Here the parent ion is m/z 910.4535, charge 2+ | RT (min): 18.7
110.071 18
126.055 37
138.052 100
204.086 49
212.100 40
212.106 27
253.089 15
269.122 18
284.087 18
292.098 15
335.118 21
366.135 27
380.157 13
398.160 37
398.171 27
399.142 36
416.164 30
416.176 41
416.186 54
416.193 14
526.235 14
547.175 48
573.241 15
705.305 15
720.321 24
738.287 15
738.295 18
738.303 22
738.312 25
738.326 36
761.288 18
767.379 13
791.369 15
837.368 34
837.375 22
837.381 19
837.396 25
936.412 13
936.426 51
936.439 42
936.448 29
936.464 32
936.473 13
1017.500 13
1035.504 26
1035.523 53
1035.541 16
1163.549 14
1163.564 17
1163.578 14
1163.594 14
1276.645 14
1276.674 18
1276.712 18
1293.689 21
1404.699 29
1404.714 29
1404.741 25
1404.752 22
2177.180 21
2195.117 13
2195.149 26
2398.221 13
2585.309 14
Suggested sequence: EINEHDVVVQLQPNGE
Est. probability: 90%
Alternative assignments: n/a
PTMs: none; Chemical formula: C77H122N22O29; Monoisotopic mass: 1818.8748 Da; Mass error: +9.7 ppm; Backbone bonds with an ion: 7 of 15; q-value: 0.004; Organism: Homo sapiens; Observed mass: 1818.892 Da; Residues whose order the peaks leave open: E1-D6, P13-E16
Peaks accounted for: 936.439 (b8); 416.176 (y4); 1404.714 (b12); 398.171 (y4-H2O); 1035.504 (b9); 837.375 (b7); 738.303 (b6); 110.071 (imm H); 269.122 (int. PNG); 1163.564 (b10); 1276.645 (b11); 1017.500 (b9-H2O)

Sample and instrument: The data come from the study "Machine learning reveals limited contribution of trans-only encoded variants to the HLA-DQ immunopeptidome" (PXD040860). Taxon: Homo sapiens. HLA-DQ affinity purification with SPVL3 antibody from cell pellets, acid elution, offline C18 RP-HPLC fractionation at pH 2 (2-min fractions), with iRT peptides added; nanoLC C18 gradient, TripleTOF 5600, positive mode IDA with CID. Protease: none. Which instrument? TripleTOF 5600.